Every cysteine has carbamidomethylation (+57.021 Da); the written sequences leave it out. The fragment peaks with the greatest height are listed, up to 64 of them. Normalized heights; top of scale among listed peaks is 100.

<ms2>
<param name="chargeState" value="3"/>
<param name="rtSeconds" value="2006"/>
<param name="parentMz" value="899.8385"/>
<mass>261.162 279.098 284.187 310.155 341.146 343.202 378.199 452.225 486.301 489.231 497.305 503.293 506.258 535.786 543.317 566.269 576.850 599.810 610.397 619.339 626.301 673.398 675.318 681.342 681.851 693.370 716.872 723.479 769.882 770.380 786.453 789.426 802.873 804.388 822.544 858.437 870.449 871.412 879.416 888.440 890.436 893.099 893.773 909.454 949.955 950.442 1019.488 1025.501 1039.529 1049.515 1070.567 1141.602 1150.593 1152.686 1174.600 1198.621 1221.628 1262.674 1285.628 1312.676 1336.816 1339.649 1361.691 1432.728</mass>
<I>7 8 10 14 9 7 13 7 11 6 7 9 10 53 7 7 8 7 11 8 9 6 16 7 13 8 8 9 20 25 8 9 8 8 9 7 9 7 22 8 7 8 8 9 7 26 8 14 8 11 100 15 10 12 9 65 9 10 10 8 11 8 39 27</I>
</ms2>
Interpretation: GKPTLIIVTTQIAYGAPK[Biotin]LQGSSK
Assignment confidence: good
Modified residues: biotinylation on K18; Chemical formula: C122H205N31O35S; Calculated monoisotopic mass: 2696.4935 Da; Matched intensity: 49%; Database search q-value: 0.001
Matched peaks:
y8: 1070.567
y10: 1198.621
y8^2: 535.786
y11: 1361.691
y12: 1432.728
y9: 1141.602
y4: 378.199
b11: 1152.686
b6: 610.397
b13: 1336.816
y5: 506.258
b8: 822.544
b7: 723.479
b11^2: 576.850
internal PK[Biotin]LQ: 693.370
y12^2: 716.872
y6: 619.339
b5: 497.305
y11^2: 681.342
y10^2: 599.810
y5-NH3: 489.231

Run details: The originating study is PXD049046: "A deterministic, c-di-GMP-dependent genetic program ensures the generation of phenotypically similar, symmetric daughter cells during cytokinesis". Sample origin: Myxococcus xanthus. Sample conditions: material: cells; treatment: biotin 100 µM and cephalexin 35 µg/ml; time: 4 h; medium: 1% CTT liquid medium; extract: streptavidin enrichment of biotinylated proteins, on-bead tryptic digest. The sample was digested using trypsin. Instrument: Orbitrap Exploris 480, HCD.